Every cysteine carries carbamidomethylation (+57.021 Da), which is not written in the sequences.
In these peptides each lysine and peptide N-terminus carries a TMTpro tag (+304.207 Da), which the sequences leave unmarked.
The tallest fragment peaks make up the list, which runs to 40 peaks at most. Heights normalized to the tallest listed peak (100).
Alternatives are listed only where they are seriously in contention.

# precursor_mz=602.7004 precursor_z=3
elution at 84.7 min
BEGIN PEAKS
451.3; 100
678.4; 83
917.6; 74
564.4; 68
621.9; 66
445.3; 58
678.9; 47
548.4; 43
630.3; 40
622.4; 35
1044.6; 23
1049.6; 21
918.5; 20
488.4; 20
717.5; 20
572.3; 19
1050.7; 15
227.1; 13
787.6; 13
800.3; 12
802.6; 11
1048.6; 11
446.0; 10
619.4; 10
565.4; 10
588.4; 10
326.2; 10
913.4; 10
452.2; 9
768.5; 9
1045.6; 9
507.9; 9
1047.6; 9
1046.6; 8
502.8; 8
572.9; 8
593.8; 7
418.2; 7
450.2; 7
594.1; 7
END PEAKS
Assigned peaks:
* 451.3 = y1
* 678.4 = b10 2+
* 917.6 = b6
* 564.4 = y2
* 621.9 = b9 2+
* 445.3 = y5 2+
* 918.5 = b6 iso1
* 572.3 = b8 2+
* 802.6 = b5
* 565.4 = y2 iso1
* 452.2 = y1 iso1
* 507.9 = b7 2+
* 502.8 = y6 2+
* 418.2 = b1
* 450.2 = b6-H2O 2+
Candidate: ILEAADPEVLK, probability 99%
PTMs: only the fixed ones | Explained intensity: 57% | Backbone bonds with an ion: 7 of 10 | Protein match: Putative secreted protein (KY5_1762c, A0A291Q4S2) | Residues: 306-316 | Protein's organism: Streptomyces formicae | Residues whose order the peaks leave open: L2-A5

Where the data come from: Source organism: Streptomyces formicae. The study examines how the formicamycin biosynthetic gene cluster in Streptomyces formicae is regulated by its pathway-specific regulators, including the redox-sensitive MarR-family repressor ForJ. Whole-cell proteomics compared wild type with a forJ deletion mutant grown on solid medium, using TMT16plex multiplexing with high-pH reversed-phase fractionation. The sample: material: whole-cell biomass; medium: SFM agar; time: 5 days growth. The proteins were cleaved with trypsin. Fragmentation by CID; spectra measured on Orbitrap Eclipse. MS2 resolution: low (0.5 m/z tolerance).